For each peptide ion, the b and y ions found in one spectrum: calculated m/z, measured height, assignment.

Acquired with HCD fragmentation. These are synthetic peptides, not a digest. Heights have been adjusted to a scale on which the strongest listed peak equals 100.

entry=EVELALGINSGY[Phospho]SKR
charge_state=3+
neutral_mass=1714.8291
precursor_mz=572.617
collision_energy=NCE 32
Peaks
* 175.119;17% <y1+>
* 229.118;28% <b2+>
* 303.214;2% <y2+>
* 358.161;13% <b3+>
* 389.168;9% <y6++>
* 390.246;5% <y3+>
* 446.190;41% <y7++>
* 471.245;2% <b4+>
* 502.732;20% <y8++>
* 531.242;100% <y9++>
* 542.282;2% <b5+>
* 587.784;89% <y10++>
* 623.303;87% <y11++>
* 633.276;6% <y4+>
* 679.845;37% <y12++>
* 690.297;33% <y5+>
* 712.388;3% <b7+>
* 744.366;27% <y13++>
* 777.329;50% <y6+>
* 793.901;2% <y14++>
* 891.372;89% <y7+>
* 1004.456;10% <y8+>
* 1061.478;47% <y9+>
* 1174.562;8% <y10+>
* 1245.599;4% <y11+>

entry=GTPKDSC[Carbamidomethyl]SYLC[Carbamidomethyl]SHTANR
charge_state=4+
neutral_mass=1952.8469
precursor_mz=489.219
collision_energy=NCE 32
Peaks
* 159.076;40% <b2+>
* 175.119;14% <y1+>
* 289.162;5% <y2+>
* 299.656;17% <y5++>
* 343.172;11% <y6++>
* 360.199;19% <y3+>
* 423.188;44% <y7++>
* 461.247;53% <y4+>
* 479.730;68% <y8++>
* 561.261;38% <y9++>
* 566.916;30% <y14+++>
* 593.919;11% <b16+++>
* 598.306;29% <y5+>
* 599.267;100% <y15+++>
* 604.777;36% <y10++>
* 685.338;59% <y6+>
* 728.309;17% <y12++>
* 785.822;43% <y13++>
* 845.368;49% <y7+>
* 849.870;20% <y14++>
* 958.452;22% <y8+>
* 1121.516;5% <y9+>

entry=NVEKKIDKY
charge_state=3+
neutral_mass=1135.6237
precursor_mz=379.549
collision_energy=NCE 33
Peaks
* 182.081;100% <y1+>
* 214.119;11% <b2+>
* 310.176;79% <y2+>
* 397.742;29% <y6++>
* 414.235;11% <b7++>
* 425.203;63% <y3+>
* 462.263;44% <y7++>
* 511.798;38% <y8++>
* 538.287;42% <y4+>
* 666.382;62% <y5+>
* 794.477;19% <y6+>
* 923.520;14% <y7+>

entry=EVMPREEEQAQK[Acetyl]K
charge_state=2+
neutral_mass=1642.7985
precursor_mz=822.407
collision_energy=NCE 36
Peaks
* 147.113;36% <y1+>
* 229.118;29% <b2+>
* 317.218;100% <y2+>
* 445.277;7% <y3+>
* 516.314;18% <y4+>
* 642.831;14% <y10++>
* 708.351;14% <y11++>
* 742.355;5% <b6+>
* 871.398;18% <b7+>
* 1000.440;44% <b8+>
* 1128.499;40% <b9+>
* 1199.536;47% <b10+>
* 1284.654;19% <y10+>
* 1327.595;65% <b11+>
* 1415.695;13% <y11+>
* 1497.700;7% <b12+>

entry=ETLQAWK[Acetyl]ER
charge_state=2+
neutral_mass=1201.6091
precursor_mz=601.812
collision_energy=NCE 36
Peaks
* 175.119;21% <y1+>
* 231.098;12% <b2+>
* 304.162;14% <y2+>
* 330.677;3% <y4++>
* 344.182;2% <b3+>
* 474.267;32% <y3+>
* 660.346;65% <y4+>
* 731.383;100% <y5+>
* 859.442;55% <y6+>
* 972.526;21% <y7+>
* 1073.574;2% <y8+>

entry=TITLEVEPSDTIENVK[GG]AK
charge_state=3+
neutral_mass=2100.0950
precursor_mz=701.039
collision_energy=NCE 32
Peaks
* 147.113;9% <y1+>
* 215.139;100% <b2+>
* 218.150;15% <y2+>
* 316.187;27% <b3+>
* 401.725;1% <y6++>
* 429.271;4% <b4+>
* 458.267;1% <y7++>
* 460.288;46% <y3+>
* 558.313;9% <b5+>
* 559.356;17% <y4+>
* 609.820;2% <y10++>
* 657.382;7% <b6+>
* 658.346;68% <y11++>
* 673.399;40% <y5+>
* 722.868;5% <y12++>
* 772.402;2% <y13++>
* 786.424;7% <b7+>
* 802.442;71% <y6+>
* 836.923;2% <y14++>
* 883.477;1% <b8+>
* 915.526;24% <y7+>
* 1016.573;14% <y8+>
* 1131.600;10% <y9+>
* 1186.584;1% <b11+>
* 1218.632;11% <y10+>
* 1299.668;6% <b12+>
* 1315.685;62% <y11+>
* 1428.710;1% <b13+>
* 1444.728;10% <y12+>
* 1543.796;3% <y13+>

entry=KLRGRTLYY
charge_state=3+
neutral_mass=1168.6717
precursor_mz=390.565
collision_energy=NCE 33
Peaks
* 182.081;100% <y1+>
* 306.209;7% <b5++>
* 345.145;8% <y2+>
* 356.732;23% <b6++>
* 413.275;45% <b7++>
* 464.754;2% <y7++>
* 494.806;30% <b8++>
* 521.296;37% <y8++>
* 772.399;1% <y6+>
* 825.542;2% <b7+>

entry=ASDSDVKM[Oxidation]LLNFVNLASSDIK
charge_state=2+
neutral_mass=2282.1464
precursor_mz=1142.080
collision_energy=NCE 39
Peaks
* 147.113;69% <y1+>
* 159.076;20% <b2+>
* 260.197;100% <y2+>
* 274.103;28% <b3+>
* 361.135;22% <b4+>
* 375.224;17% <y3+>
* 462.256;34% <y4+>
* 476.162;67% <b5+>
* 549.288;74% <y5+>
* 575.231;18% <b6+>
* 620.325;59% <y6+>
* 733.409;28% <y7+>
* 847.452;43% <y8+>
* 946.520;29% <y9+>
* 1076.529;14% <b10+>
* 1093.589;17% <y10+>
* 1190.572;22% <b11+>
* 1207.632;21% <y11+>

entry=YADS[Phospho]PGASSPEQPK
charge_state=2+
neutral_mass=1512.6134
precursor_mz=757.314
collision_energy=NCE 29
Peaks
* 147.113;6% <y1+>
* 235.108;42% <b2+>
* 244.166;96% <y2+>
* 350.135;16% <b3+>
* 372.224;8% <y3+>
* 499.251;36% <y10++>
* 517.133;8% <b4+>
* 598.320;74% <y5+>
* 675.782;6% <y13++>
* 685.352;44% <y6+>
* 772.384;100% <y7+>
* 843.421;30% <y8+>
* 900.442;39% <y9+>
* 997.495;97% <y10+>
* 1164.493;9% <y11+>
* 1270.462;11% <b12+>
* 1279.520;8% <y12+>